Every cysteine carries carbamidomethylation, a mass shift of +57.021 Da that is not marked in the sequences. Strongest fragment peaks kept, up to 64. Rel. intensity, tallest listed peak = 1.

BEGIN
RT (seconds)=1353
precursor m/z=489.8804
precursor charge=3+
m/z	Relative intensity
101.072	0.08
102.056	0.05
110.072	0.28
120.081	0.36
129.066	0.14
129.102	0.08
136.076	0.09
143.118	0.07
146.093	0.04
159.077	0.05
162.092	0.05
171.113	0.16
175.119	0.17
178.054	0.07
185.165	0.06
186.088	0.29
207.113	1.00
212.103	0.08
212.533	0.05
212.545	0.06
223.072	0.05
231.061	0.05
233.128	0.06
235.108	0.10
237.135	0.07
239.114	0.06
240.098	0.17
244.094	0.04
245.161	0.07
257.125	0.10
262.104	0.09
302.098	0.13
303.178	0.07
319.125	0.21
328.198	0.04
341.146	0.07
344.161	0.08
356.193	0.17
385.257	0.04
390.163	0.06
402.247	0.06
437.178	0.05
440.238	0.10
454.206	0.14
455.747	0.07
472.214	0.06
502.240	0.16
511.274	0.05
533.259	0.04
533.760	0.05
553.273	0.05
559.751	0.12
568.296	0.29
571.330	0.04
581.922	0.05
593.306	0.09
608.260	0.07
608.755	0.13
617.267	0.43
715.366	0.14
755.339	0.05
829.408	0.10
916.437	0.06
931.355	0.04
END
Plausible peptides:
#1 SFN[+0.9840]DSSNFGAHQR	confident
Chemical formula: C61H86N20O23
Error: +1.3 ppm
Bond coverage: 11 of 12
Protein match: Zinc finger protein with KRAB and SCAN domains 2 (ZKSCAN2, Q63HK3)
Position in protein: 811-823
Measured neutral mass: 1466.619 Da
Residues whose order the peaks leave open: S1-F2
Peaks accounted for: Imm-Q (101.072); Imm-H (110.072); Imm-F (120.081); internal-GA (129.066); y1 (175.119); a2 (207.113); internal-N[+0.9840]D (231.061); b2 (235.108); y2 (303.178); y3 (440.238); y9^2 (502.240); y4 (511.274); y10^2 (559.751); y5 (568.296); y11-H2O^2 (608.260); y11-NH3^2 (608.755); y11^2 (617.267); y6 (715.366); y7 (829.408); y8 (916.437)

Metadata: Sample origin: Homo sapiens. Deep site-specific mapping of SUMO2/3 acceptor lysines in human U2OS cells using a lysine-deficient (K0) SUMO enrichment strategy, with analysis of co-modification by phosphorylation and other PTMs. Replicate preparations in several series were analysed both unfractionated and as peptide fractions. The sample: strain: U2OS; material: cells; method: Q Exactive HF; fraction: F3. Cleaved with trypsin. The experiment used HCD for fragmentation.